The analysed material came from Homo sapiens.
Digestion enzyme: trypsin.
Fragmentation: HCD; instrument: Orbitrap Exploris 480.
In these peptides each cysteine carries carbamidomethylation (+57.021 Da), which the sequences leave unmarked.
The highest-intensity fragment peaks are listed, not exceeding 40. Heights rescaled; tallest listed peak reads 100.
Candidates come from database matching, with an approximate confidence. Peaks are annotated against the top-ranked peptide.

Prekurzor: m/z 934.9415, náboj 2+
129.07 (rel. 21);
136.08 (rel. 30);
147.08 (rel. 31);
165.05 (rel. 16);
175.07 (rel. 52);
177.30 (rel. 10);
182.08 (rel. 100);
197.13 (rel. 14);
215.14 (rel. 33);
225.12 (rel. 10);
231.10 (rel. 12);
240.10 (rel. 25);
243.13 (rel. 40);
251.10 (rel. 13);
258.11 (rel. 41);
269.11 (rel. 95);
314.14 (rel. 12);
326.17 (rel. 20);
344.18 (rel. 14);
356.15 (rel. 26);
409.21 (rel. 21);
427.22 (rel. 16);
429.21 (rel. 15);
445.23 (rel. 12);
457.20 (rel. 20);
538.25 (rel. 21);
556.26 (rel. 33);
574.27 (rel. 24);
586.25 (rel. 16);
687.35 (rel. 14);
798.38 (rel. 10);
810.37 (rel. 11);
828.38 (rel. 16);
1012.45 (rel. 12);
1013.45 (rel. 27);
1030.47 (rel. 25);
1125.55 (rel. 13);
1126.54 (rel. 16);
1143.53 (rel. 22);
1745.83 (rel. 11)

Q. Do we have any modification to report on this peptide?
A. No, there is none to report.

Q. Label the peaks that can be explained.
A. y1 +Y at 182.08; y2 +S at 269.11; y3 +S at 356.15; b2 +EL at 243.13; b3 +T at 344.18; b4 +T at 445.23; b5 +E at 574.27; b6 +I at 687.35; b9 +DNN at 1030.47; y2-H2O at 251.10; b2-H2O at 225.12; b3-H2O at 326.17; b4-H2O at 427.22; b5-H2O at 556.26; b9-H2O at 1012.45; b10-H2O at 1125.55; b10-NH3 at 1126.54; a2 at 215.14; int SS-CO at 147.08; int SS at 175.07; int TE at 231.10; int EQ-H2O at 240.10; int EQ at 258.11; int IDNN at 457.20; imm Y at 136.08

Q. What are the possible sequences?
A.
1) ELTTEIDNNIEQISSY [0.99]

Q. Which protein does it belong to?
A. Keratin, type I cytoskeletal 10 (KRT10, P13645), residues 346 to 361.

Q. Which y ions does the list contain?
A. y1, y2 and y3.

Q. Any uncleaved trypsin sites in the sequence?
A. Missed cleavages: none.